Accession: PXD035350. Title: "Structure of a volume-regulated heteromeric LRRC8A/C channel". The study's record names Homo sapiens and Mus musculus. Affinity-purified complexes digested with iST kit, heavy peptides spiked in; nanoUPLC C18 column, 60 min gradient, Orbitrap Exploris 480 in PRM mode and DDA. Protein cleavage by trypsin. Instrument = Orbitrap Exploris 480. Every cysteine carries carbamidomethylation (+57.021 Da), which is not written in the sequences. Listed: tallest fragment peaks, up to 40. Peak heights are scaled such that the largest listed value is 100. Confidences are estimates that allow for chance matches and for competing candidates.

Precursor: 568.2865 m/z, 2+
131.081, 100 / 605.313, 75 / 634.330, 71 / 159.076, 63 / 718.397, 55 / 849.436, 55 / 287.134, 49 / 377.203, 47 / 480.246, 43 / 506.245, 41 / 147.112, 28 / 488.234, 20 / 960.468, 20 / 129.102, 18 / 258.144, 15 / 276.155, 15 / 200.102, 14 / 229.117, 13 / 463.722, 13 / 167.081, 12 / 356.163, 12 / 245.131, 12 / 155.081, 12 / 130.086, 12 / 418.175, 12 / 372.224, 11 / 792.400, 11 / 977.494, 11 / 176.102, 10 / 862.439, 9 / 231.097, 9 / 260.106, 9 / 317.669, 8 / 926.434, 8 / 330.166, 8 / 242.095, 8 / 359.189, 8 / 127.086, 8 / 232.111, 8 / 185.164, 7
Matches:
  SAQMIVETEK (firm)
Formula: C47H82N12O18S
Bonds covered: 8 of 9
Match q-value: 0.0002
Protein match: F-actin-uncapping protein LRRC16A (CARMIL1, Q5VZK9)
Measured neutral mass: 1134.558 Da
Stretches of unproven order: S1-A2
Assignments: a2 = 131.08; y5 = 605.31; b2 = 159.08; y6 = 718.40; y7 = 849.44; b3 = 287.13; y3 = 377.20; y8-18(2+) = 480.25; y4 = 506.25; y1 = 147.11; y4-18 = 488.23; y8-17 = 960.47; y1-18 = 129.10; y2-18 = 258.14; y2 = 276.16; internal AQ = 200.10; internal VE = 229.12; internal MI = 245.13; y1-17 = 130.09; b4 = 418.18; y8 = 977.49; internal ET = 231.10; internal QM = 260.11; internal VET = 330.17; y3-18 = 359.19; internal QM-28 = 232.11